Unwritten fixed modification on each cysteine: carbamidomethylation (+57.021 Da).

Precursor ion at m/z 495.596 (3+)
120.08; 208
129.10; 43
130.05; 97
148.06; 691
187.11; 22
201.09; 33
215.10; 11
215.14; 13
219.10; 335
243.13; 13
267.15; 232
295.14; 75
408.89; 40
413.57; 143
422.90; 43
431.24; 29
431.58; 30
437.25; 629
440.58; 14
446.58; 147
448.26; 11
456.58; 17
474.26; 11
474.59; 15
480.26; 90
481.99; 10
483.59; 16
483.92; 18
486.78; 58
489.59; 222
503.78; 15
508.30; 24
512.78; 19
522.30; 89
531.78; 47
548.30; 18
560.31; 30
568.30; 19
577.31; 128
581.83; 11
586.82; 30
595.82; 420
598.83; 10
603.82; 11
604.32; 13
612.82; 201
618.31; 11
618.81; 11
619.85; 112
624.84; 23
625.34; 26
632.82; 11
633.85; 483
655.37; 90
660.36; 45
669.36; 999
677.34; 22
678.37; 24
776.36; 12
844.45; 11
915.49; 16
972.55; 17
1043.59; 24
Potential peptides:
  FFKTRSKEEIAE (99%)
Modified residues: none
Chemical formula: C67H105N17O21
Share of listed intensity explained: 66%
Neutral mass: 1483.766 Da
Residues the ladder does not order: T4-K7
Matched peaks: 120.08 Imm-F, 130.05 y_1-H2O, 148.06 y_1, 201.09 y_2-H2O, 215.14 EI-CO internal, 219.10 y_2, 243.13 EI internal, 267.15 a_2, 295.14 b_2, 448.26 b_7^2, 489.59 precursor-H2O^3, 503.78 b_8-H2O^2, 512.78 b_8^2, 531.78 y_9^2, 568.30 b_9-H2O^2, 577.31 b_9^2, 586.82 y_10-H2O^2, 595.82 y_10^2, 624.84 b_10-H2O^2, 625.34 b_10-H2O^2 iso1, 633.85 b_10^2, 660.36 b_11-H2O^2, 669.36 b_11^2

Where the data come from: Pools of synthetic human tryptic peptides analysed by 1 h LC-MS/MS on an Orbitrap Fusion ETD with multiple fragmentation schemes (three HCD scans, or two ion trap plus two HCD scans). Recorded for this sample: run type: standard. The experiment used HCD for fragmentation. The sample consists of synthetic peptides.